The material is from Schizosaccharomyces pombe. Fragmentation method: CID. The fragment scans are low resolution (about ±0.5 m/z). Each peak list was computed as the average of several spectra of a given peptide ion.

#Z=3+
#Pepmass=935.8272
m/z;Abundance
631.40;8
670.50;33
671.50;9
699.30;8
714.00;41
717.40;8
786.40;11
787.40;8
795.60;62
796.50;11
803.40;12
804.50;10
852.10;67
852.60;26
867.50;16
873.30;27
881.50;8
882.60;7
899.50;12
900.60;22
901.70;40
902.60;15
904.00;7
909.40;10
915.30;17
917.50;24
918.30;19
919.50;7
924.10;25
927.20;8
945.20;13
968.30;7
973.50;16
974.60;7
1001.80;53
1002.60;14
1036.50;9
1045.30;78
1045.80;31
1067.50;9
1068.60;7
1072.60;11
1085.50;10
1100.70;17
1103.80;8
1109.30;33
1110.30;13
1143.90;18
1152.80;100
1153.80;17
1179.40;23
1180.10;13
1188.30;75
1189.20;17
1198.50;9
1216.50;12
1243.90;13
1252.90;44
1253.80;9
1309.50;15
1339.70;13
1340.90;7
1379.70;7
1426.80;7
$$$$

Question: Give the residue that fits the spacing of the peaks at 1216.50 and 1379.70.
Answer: Difference 163.20, in line with tyrosine (Y) (residue mass 163.06).

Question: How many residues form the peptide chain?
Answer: It contains 27 residues.

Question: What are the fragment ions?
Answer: 631.40 y(5), 803.40 y(7), 973.50 y(9), 1072.60 y(10), 1339.70 y(13), 670.50 y(13)++, 1426.80 y(14), 714.00 y(14)++, 795.60 y(15)++, 852.10 y(16)++, 901.70 y(17)++, 945.20 y(18)++, 1001.80 y(19)++, 1045.30 y(20)++, 1109.30 y(21)++, 1152.80 y(22)++, 1188.30 y(23)++, 1252.90 y(24)++, 1309.50 y(25)++, 873.30 y(25)+++, 717.40 b(7), 917.50 b(9), 1103.80 b(11), 1216.50 b(12), 1379.70 b(13), 867.50 b(17)++, 1180.10 b(24)++, 699.30 b(7)-H2O, 1085.50 b(11)-H2O, 899.50 y(8)-NH3 or b(9)-H2O, 974.60 y(9) isotope

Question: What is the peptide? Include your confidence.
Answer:
* TSLEASQSLSVLYSPGLVGLGDALHYK (confidence 0.99)

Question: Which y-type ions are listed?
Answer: y5, y7, y9, y10, y13, y14, y15, y16, y17, y18, y19, y20, y21, y22, y23, y24 and y25.

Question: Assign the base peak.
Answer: For m/z 1152.80, the assignment is y(22)++: the last 22 residues (SQSLSVLYSPGLVGLGDALHYK), charge 2+.

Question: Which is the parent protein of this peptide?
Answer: Signal recognition particle subunit srp72 (srp72, O59787), residues 355 to 381.